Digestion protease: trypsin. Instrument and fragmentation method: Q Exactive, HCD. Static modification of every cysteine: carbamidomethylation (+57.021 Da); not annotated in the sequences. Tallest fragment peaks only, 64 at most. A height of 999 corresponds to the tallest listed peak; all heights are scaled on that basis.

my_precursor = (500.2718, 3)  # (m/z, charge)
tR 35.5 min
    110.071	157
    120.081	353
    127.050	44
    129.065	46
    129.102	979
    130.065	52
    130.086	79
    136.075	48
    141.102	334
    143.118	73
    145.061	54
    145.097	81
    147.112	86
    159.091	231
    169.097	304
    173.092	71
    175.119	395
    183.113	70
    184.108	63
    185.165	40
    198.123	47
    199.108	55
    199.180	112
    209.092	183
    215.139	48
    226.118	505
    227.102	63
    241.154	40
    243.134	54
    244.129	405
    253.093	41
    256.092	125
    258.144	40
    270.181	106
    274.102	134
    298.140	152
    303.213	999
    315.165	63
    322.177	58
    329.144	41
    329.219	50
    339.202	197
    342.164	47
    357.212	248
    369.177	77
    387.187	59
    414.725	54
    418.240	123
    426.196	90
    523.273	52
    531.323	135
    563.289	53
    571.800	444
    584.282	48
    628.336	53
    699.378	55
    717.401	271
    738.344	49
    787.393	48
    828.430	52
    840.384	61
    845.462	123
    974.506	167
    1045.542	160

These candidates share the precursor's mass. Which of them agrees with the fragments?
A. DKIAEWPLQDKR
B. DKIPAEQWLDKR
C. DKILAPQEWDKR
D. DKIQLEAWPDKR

DKIPAEQWLDKR, labeled B.

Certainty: very high
Explained peaks: 175.119 [y1]; 303.213 [y2]; 418.240 [y3]; 531.323 [y4]; 717.401 [y5]; 845.462 [y6]; 974.506 [y7]; 1045.542 [y8]; 523.273 [y8(2+)]; 571.800 [y9(2+)]; 628.336 [y10(2+)]; 244.129 [b2]; 357.212 [b3]; 828.430 [y6-NH3]; 414.725 [y6-NH3(2+)]; 563.289 [y9-NH3(2+)]; 226.118 [b2-H2O]; 227.102 [b2-NH3]; 339.202 [b3-H2O]; 329.219 [a3]; 141.102 [int. PA-CO]; 169.097 [int. PA]; 298.140 [int. PAE]; 329.144 [int. AEQ]; 426.196 [int. PAEQ]; 159.091 [Imm-W]